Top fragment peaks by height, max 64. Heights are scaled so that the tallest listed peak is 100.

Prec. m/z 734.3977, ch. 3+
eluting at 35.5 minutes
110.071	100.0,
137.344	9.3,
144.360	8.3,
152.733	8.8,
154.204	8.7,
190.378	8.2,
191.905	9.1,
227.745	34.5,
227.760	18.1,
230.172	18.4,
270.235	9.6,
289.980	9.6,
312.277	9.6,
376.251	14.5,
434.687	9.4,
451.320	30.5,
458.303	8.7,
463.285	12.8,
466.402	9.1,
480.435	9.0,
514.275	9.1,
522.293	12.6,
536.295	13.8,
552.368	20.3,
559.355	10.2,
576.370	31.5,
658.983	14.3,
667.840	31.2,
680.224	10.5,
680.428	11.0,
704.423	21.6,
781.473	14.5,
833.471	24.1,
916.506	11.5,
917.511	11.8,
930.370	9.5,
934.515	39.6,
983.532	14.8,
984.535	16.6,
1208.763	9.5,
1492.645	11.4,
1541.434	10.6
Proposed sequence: [TMTpro]-ASLQETHFDSTQTK[TMTpro]
Probability: 0.99
Chemical formula: C83[13C]14H155N21[15N]4O32
Calculated monoisotopic mass: 2200.1621 Da
Precursor mass error: +4.2 ppm
Intensity explained: 55%
Backbone bonds with an ion: 12 of 13
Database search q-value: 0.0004
Protein: UBX domain-containing protein 7 (UBXN7, O94888)
Residues: 296-309
Measured neutral mass: 2200.171 Da
Stretches of unproven order: D9-S10
Fragment ions:
- 110.07: immonium H
- 376.25: b1
- 451.32: y1
- 463.29: b2
- 536.30: b7^2+
- 552.37: y2
- 576.37: b3
- 680.43: y3
- 704.42: b4
- 781.47: y4
- 833.47: b5
- 916.51: b6-H2O
- 917.51: b6-H2O 13C
- 934.52: b6
- 983.53: y6
- 984.54: y6 13C

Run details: Sample origin: Homo sapiens. Sample conditions: material: cells. Proteins were cut into peptides with trypsin. Precursors were fragmented using HCD.